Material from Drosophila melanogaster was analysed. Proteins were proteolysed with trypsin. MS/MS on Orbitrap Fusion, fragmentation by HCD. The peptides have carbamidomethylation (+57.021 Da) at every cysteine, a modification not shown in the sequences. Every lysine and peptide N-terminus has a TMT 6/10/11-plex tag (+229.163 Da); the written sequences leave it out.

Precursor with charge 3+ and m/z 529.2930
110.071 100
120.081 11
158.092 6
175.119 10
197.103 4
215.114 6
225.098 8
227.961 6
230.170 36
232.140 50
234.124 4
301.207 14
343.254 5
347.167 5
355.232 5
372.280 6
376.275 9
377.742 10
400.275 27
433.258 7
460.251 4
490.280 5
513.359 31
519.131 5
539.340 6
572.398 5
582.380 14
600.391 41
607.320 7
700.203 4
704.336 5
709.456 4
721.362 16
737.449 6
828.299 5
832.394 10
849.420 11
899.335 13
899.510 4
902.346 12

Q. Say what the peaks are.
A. 175.119 is y1, 232.140 is y2, 347.167 is y3, 460.251 is y4, 607.320 is y5, 721.362 is y6, 849.420 is y7, 301.207 is b1, 400.275 is b2, 513.359 is b3, 600.391 is b4, 737.449 is b5, 433.258 is b6(2+), 490.280 is b7(2+), 158.092 is y1-NH3, 215.114 is y2-NH3, 704.336 is y6-NH3, 832.394 is y7-NH3, 582.380 is b4-H2O, 372.280 is a2, 572.398 is a4, 709.456 is a5, 197.103 is int(SH-CO), 225.098 is int(SH), 110.071 is Imm-H, 120.081 is Imm-F, 230.170 is tag ion

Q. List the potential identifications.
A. AVLSHQNFLDGR [firm, 99%]

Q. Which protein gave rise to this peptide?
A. FI02805p (CG9184-RA, C3KGI7), residues 221 to 232; the same sequence is also encoded elsewhere (other genes: 2).

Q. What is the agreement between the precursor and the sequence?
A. m/z calculated: 529.2931. Resulting error: -0.2 ppm.

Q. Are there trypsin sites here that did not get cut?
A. None.